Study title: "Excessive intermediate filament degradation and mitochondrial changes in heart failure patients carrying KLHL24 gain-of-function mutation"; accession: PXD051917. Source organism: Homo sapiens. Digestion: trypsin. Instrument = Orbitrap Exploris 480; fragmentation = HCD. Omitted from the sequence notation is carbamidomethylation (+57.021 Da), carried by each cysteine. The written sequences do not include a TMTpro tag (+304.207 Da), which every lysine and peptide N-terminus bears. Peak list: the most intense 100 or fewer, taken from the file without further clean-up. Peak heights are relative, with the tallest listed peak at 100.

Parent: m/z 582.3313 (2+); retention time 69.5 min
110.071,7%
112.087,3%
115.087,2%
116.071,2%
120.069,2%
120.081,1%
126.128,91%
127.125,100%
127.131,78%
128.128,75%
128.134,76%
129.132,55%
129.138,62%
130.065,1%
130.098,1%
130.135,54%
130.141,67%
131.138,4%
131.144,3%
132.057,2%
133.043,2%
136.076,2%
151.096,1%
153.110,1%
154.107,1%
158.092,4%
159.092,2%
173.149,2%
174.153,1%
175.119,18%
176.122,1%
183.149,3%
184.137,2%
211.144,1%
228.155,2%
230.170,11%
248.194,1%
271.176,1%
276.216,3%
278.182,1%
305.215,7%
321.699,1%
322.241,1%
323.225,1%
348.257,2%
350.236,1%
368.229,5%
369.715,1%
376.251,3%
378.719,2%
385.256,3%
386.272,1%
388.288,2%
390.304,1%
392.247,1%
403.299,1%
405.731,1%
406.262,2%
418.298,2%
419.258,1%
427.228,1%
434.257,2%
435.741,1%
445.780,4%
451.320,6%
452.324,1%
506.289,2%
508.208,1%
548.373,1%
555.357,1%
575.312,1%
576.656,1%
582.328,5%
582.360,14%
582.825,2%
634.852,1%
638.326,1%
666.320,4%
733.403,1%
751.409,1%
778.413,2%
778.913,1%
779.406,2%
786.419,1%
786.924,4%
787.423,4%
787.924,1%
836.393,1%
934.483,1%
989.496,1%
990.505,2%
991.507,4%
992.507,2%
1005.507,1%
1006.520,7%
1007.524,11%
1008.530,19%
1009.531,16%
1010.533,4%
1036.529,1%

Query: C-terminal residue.
The residue is arginine (R).

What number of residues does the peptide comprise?
Its length is 7 residues.

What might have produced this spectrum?
SNCLPLR
Est. probability: 99%
Not ruled out: none in contention

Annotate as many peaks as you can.
175.119 y1
385.256 y3
392.247 b1
506.289 b2
666.320 b3
779.406 b4
158.092 y1-NH3
271.176 y2-NH3
368.229 y3-NH3
638.326 a3
751.409 a4
582.328 precursor++
112.087 imm. R-NH3
133.043 imm. C(cam)
305.215 tag ion
126.128 reporter
127.125 reporter
127.131 reporter
128.128 reporter
128.134 reporter
129.132 reporter
129.138 reporter
130.135 reporter
130.141 reporter
131.138 reporter
131.144 reporter
176.122 y1 M+1
582.825 precursor++ M+1

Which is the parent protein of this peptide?
Plexin-A4 (PLXNA4, Q9HCM2), residues 1740 to 1746; it is shared, with other genes numbering 3.

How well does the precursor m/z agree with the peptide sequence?
The theoretical m/z is 582.3299, which gives an error of +2.3 ppm.

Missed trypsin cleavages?
None were missed.